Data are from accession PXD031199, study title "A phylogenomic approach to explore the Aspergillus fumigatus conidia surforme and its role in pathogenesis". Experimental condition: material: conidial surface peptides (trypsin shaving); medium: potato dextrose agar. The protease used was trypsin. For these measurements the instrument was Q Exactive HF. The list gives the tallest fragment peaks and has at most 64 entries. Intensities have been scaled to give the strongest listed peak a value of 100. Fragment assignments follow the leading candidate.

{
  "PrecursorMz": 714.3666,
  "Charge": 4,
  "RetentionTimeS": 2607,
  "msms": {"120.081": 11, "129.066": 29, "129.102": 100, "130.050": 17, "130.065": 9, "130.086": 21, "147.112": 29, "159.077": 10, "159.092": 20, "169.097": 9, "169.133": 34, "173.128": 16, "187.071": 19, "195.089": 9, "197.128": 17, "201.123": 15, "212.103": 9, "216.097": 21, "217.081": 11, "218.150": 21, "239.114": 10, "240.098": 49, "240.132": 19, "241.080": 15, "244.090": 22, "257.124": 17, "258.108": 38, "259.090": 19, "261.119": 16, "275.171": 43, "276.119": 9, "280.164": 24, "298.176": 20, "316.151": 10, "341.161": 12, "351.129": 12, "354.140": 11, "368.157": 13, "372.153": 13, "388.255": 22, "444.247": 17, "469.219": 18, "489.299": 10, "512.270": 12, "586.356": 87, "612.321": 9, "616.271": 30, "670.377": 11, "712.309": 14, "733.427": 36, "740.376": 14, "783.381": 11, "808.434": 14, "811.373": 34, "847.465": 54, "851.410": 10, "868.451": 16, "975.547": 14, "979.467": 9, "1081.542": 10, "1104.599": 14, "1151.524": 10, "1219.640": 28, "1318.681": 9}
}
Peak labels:
120.081,imm. F
129.102,y1-H2O+
130.086,y1-NH3+
147.112,y1+
201.123,y2-NH3+
216.097,a3+
218.150,y2+
240.132,internal AAP
244.090,b3+
275.171,y3+
280.164,internal PVT-H2O
298.176,internal PVT
316.151,internal TVD
354.140,b4-H2O+
372.153,b4+
388.255,y4+
489.299,y5+
512.270,internal PVTVD
586.356,y6+
733.427,y7+
808.434,y15++
847.465,y8+
975.547,y9+
1104.599,y10+
1151.524,b11-NH3+
1219.640,y11+
1318.681,y12+
Top hit: GGEQQQQQRGAAPVTVDEKNFPTLGAK
Match probability: 99%
Calculated monoisotopic mass: 2853.4369 Da | Backbone bonds with an ion: 15 of 26 | Protein: Uncharacterized protein C16A3.08c (ALT_1696, A0AAN4PGT7) | Protein positions: 281-307 | Order not fixed by the main ion series: G1-E3, Q5-A12, P13-T15